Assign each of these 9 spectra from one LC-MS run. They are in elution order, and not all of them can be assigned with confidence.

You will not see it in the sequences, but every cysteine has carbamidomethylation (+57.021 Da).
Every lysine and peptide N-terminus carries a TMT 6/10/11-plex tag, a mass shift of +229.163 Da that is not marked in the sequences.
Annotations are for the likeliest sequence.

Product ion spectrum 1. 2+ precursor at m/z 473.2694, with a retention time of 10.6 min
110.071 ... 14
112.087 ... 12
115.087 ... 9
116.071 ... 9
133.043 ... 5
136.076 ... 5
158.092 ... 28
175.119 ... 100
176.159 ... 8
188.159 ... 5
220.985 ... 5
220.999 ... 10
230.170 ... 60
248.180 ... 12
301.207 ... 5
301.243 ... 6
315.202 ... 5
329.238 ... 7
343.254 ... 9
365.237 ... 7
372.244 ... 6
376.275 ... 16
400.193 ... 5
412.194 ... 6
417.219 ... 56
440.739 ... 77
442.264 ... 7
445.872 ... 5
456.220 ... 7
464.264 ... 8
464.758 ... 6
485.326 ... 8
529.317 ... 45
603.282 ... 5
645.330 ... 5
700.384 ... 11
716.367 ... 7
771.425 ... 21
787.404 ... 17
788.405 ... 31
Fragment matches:
mz,ion
175.119,y1
230.170,tag ion
417.219,y4
529.317,b3
158.092,y1-17
771.425,b6
112.087,imm. R-17
700.384,b5
343.254,b1
464.264,p-18(2+)
464.758,p-17(2+)
603.282,y6
400.193,y4-17
Leading candidate: LADNGAR [80%]; other [20%]
Observed mass: 944.524 Da

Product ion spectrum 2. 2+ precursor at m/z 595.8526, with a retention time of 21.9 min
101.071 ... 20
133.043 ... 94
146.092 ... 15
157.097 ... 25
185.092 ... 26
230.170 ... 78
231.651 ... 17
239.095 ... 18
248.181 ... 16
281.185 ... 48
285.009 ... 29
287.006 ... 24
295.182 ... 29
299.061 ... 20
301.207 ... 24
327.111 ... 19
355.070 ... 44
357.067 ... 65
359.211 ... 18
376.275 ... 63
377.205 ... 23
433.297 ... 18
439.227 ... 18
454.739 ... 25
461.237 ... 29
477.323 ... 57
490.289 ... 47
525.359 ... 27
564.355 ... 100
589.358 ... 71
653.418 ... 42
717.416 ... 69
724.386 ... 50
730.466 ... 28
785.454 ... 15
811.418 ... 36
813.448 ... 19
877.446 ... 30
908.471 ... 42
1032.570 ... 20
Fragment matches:
mz,ion
133.043,imm. C(cam)
230.170,tag ion
376.275,y1
461.237,b2
730.466,y5
301.207,b1
433.297,y2
Leading candidate: ACPSLGK [90%]
Elemental formula: C46[13C]8H93N11[15N]2O14S; Monoisotopic mass: 1189.6895 Da; Explained intensity: 23%; Observed mass: 1189.691 Da

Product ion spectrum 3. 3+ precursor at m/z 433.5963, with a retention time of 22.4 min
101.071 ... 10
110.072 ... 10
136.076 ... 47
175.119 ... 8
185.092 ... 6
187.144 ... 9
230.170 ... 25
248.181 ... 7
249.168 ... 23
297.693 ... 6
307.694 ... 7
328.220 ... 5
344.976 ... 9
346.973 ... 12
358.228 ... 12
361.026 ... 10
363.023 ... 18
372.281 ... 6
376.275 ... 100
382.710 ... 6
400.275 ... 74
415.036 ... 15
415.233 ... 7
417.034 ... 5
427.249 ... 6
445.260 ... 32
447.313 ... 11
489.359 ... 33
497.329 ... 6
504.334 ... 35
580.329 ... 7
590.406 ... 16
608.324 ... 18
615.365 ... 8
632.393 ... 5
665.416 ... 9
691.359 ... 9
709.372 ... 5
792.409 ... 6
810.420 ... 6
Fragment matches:
mz,ion
376.275,y1
136.076,imm. Y
489.359,y2
445.260,b2
230.170,tag ion
608.324,b3
590.406,y3
358.228,b1
101.071,imm. Q
691.359,b4-18
580.329,a3
427.249,b2-18
810.420,b5
792.409,b5-18
709.372,b4
Leading candidate: QSYTTIK [99%]
Elemental formula: C53[13C]8H101N11[15N]2O17; Monoisotopic mass: 1297.7647 Da; Explained intensity: 51%; Observed mass: 1297.767 Da

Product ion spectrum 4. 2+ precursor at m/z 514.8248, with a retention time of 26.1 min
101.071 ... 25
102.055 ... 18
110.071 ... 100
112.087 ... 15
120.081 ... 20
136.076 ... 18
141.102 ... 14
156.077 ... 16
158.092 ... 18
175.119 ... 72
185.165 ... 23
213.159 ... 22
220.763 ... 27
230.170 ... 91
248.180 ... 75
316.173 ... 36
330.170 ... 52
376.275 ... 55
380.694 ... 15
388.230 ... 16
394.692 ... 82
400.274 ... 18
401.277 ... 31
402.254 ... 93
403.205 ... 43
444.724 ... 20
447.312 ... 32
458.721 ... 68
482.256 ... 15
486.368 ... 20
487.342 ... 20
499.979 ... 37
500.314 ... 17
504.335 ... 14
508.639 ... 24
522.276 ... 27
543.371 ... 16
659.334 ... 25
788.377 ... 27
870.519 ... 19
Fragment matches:
mz,ion
230.170,tag ion
175.119,y1
101.071,imm. Q
158.092,y1-17
112.087,imm. R-17
Leading candidate: AIAQALGR [60%]; other [40%]
Observed mass: 1027.635 Da

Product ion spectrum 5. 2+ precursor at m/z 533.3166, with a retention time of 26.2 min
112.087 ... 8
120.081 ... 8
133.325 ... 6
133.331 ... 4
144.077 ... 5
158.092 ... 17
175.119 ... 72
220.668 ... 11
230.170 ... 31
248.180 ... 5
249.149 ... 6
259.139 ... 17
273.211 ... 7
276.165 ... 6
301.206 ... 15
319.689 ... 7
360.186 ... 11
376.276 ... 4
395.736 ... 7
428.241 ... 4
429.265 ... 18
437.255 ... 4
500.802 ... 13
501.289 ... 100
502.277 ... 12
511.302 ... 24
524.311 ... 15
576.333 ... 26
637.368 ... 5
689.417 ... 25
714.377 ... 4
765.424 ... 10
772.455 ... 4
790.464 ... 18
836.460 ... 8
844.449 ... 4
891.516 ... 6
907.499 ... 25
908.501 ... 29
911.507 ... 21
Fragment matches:
mz,ion
175.119,y1
230.170,tag ion
576.333,b3
689.417,b4
790.464,b5
429.265,b2
158.092,y1-17
259.139,y2-17
524.311,p-18(2+)
301.206,b1
360.186,y3-17
765.424,y6
112.087,imm. R-17
120.081,imm. F
273.211,a1
891.516,b6
276.165,y2
637.368,y5
772.455,b5-18
Leading candidate: AQFLTTR [99%]
Elemental formula: C45[13C]4H81N12[15N]O13; Monoisotopic mass: 1064.6181 Da; Explained intensity: 51%; Observed mass: 1064.619 Da

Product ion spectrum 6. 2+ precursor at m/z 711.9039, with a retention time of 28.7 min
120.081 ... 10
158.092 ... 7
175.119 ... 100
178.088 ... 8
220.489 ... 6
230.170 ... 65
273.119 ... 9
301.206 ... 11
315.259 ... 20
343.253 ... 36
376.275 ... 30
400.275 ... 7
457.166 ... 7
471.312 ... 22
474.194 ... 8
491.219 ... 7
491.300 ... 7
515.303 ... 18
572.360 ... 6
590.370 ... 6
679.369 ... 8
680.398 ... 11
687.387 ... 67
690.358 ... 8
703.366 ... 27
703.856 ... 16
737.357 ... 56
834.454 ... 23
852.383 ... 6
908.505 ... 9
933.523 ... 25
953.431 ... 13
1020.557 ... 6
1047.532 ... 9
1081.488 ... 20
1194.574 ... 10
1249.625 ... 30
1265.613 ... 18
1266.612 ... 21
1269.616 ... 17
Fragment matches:
mz,ion
230.170,tag ion
376.275,y1
515.303,b3
301.206,b1
120.081,imm. F
1047.532,b8
908.505,y6
400.275,b2
491.300,y2
590.370,y3
572.360,y3-18
Leading candidate: AVDNGFVDK [90%]
Elemental formula: C58[13C]8H105N13[15N]2O19; Monoisotopic mass: 1421.7920 Da; Explained intensity: 22%; Observed mass: 1421.793 Da
Probably mixed in: LQTDFVSNDR, 2+, precursor 712.37. Ions: y1 175.119, b2 471.312, y4 491.219, b4 687.387, y6 737.357, b5 834.454, y7 852.383, b6 933.523, y8 953.431, b7 1020.557, y9 1081.488, b9 1249.625

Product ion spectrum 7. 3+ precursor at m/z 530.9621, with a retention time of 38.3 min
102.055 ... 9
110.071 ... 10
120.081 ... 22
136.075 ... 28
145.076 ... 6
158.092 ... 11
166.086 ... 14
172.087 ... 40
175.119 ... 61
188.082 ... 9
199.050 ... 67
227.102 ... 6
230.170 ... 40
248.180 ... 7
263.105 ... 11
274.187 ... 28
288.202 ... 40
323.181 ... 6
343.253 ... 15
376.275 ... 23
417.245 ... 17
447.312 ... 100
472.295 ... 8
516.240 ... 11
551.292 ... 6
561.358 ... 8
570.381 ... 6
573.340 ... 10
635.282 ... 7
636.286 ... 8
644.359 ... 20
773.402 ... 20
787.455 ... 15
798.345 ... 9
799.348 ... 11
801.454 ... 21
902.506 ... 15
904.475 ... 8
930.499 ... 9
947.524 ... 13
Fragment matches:
mz,ion
175.119,y1
230.170,tag ion
136.075,imm. Y
158.092,y1-17
516.240,y4
102.055,imm. E
570.381,b4
Leading candidate: ALGVTQYLPEDR [85%]; other [15%]
Elemental formula: C68[13C]4H116N17[15N]O22; Monoisotopic mass: 1589.8616 Da; Explained intensity: 21%; Observed mass: 1589.864 Da

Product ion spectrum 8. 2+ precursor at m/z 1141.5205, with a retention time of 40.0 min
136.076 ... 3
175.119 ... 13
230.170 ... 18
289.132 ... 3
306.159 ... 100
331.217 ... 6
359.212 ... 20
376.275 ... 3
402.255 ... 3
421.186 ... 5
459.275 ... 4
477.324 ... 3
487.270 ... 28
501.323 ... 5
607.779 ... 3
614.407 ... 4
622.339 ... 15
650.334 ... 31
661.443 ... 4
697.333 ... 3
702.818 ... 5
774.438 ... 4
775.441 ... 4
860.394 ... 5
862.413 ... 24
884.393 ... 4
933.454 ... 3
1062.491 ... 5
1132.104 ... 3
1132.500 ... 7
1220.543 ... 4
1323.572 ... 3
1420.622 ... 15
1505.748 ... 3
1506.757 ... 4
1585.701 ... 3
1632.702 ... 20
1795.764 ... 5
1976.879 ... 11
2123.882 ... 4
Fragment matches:
mz,ion
306.159,y2
650.334,b3
487.270,b2
862.413,b5
1632.702,y13
359.212,b1
230.170,tag ion
1420.622,y11
622.339,a3
175.119,y1
1976.879,b14
331.217,a1
1062.491,b7
860.394,y6
1795.764,y14
421.186,y3
459.275,a2
1220.543,y9
289.132,y2-17
1323.572,b9
933.454,b6
697.333,y5
1585.701,b11
136.076,imm. Y
Leading candidate: EQYPDAECTVYYIDMR [99%]
Elemental formula: C97[13C]4H149N22[15N]O33S2; Monoisotopic mass: 2281.0234 Da; Explained intensity: 85%; Observed mass: 2281.026 Da

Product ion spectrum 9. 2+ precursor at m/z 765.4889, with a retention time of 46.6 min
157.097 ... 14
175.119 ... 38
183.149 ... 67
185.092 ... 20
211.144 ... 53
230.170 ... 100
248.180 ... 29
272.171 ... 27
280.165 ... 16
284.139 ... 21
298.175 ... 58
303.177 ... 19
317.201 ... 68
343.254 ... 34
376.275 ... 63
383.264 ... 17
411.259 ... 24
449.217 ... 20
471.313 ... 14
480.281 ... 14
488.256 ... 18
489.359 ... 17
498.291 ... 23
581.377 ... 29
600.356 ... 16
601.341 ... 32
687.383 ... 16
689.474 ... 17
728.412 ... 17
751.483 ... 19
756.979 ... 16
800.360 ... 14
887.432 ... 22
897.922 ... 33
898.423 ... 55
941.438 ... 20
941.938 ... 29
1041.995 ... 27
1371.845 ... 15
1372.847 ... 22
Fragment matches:
mz,ion
230.170,tag ion
376.275,y1
343.254,b1
489.359,y2
689.474,y4
728.412,b4
600.356,b3
756.979,p-17(2+)
471.313,b2
Leading candidate: LQEQLSLLK [99%]
Elemental formula: C64[13C]8H126N14[15N]2O19; Monoisotopic mass: 1528.9594 Da; Explained intensity: 25%; Observed mass: 1528.963 Da

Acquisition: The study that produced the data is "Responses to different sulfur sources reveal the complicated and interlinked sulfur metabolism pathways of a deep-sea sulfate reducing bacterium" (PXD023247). Taxon: Oceanidesulfovibrio marinus. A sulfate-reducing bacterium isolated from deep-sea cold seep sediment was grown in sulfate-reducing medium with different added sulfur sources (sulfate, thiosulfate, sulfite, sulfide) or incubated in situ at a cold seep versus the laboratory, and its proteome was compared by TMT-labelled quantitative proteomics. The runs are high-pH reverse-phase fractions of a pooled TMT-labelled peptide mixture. The protease used was trypsin. The instrument in this experiment was Q Exactive Plus; ions were fragmented by HCD.